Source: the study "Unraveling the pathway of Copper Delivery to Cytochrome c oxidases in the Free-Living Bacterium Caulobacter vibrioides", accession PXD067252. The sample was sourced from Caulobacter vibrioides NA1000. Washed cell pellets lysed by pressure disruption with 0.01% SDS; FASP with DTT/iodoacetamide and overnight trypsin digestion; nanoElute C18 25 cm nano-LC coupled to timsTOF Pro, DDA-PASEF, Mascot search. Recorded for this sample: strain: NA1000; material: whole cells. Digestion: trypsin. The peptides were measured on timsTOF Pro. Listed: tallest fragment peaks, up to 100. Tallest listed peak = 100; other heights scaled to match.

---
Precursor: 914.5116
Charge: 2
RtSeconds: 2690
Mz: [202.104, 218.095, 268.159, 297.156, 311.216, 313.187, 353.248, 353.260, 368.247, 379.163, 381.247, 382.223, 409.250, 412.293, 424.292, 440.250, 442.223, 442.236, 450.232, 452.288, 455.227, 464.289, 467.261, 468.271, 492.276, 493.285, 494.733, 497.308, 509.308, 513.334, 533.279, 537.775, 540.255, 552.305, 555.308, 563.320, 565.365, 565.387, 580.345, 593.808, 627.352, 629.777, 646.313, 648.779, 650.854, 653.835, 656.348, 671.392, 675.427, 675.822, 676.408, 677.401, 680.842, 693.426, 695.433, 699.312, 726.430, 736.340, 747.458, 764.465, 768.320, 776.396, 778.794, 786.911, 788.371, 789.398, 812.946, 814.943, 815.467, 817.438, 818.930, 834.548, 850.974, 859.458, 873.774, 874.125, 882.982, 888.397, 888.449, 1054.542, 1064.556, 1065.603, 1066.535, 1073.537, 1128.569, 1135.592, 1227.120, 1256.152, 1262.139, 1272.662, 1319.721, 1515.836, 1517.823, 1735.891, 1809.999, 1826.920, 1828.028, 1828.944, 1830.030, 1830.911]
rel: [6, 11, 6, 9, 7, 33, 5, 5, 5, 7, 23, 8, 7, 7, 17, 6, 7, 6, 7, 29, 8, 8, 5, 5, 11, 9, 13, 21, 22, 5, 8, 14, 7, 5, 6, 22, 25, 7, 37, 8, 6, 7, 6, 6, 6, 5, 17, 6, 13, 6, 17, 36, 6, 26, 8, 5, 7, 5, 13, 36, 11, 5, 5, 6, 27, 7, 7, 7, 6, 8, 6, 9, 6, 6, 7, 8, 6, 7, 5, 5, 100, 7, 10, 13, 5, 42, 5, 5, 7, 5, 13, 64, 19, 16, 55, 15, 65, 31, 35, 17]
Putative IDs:
1) QALPVALAPVGLTGMYAR 0.90
PTMs: none | Molecular formula: C83H138N22O22S | Share of listed intensity explained: 34% | Backbone bonds with an ion: 6 of 17 | Protein: L-lactate dehydrogenase (lldD, B8H3Q5) | Residues the ladder does not order: Q1-L3, P4-V5, P9-G14, M15-R18
Ion assignments: [(540.255, "y4"), (1064.556, "y10"), (1135.592, "y11"), (1319.721, "y13"), (1515.836, "y15"), (313.187, "b3"), (509.308, "b5"), (580.345, "b6"), (693.426, "b7"), (764.465, "b8"), (563.320, "b6-NH3"), (676.408, "b7-NH3"), (381.247, "internal-ALPV"), (452.288, "internal-PVALA")]